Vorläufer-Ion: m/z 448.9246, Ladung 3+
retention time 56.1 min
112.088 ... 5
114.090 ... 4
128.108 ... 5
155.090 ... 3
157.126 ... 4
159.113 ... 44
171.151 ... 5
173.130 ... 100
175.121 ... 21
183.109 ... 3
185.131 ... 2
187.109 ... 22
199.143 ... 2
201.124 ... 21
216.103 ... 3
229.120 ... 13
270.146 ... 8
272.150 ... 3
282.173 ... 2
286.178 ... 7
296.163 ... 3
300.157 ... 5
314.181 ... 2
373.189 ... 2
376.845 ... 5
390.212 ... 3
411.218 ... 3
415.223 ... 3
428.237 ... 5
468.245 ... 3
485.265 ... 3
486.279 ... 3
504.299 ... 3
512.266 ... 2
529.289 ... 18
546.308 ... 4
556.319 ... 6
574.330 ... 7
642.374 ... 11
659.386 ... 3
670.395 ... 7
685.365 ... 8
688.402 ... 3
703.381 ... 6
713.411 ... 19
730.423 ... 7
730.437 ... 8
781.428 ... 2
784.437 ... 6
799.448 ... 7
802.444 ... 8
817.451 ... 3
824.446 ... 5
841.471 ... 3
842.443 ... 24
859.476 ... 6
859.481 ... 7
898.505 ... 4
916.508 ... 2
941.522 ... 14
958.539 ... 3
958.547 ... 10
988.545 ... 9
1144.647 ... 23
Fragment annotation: 175.121 y1; 546.308 y4; 659.386 y5; 730.437 y6; 859.476 y7; 958.547 y8; 1144.647 y10; 201.124 b2; 799.448 b8; 428.237 y3-NH3; 529.289 y4-NH3; 642.374 y5-NH3; 713.411 y6-NH3; 841.471 y7-H2O; 842.443 y7-NH3; 941.522 y8-NH3; 270.146 b3-H2O; 173.130 a2; 159.113 internal SV-CO; 171.151 internal VV-CO; 185.131 internal AI; 187.109 internal SV; 199.143 internal VV; 229.120 internal VE; 286.178 internal SVV; 300.157 internal VEA; 415.223 internal SVVE; 112.088 immonium R-NH3
Assignment: SLSVVEAITNRR
Est. probability: 99%
Elemental formula: C56H101N19O19 | Monoisotopic mass: 1343.7521 Da | Bond coverage: 7 of 11 | Protein's organism: Corynebacterium glutamicum | Precursor neutral mass: 1343.752 Da | Residues the ladder does not order: S1-L2, S3-V4, T9-R11

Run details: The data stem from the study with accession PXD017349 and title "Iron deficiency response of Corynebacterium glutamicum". The biological material was derived from Corynebacterium glutamicum ATCC 13032. The sample: strain: ATCC 13032; genotype: wild type; material: cells; medium: glucose minimal medium; time: late exponential phase; treatment: regular iron; dose: 36 µM iron. Protease: trypsin. The experiment used TripleTOF 6600 as its mass spectrometer.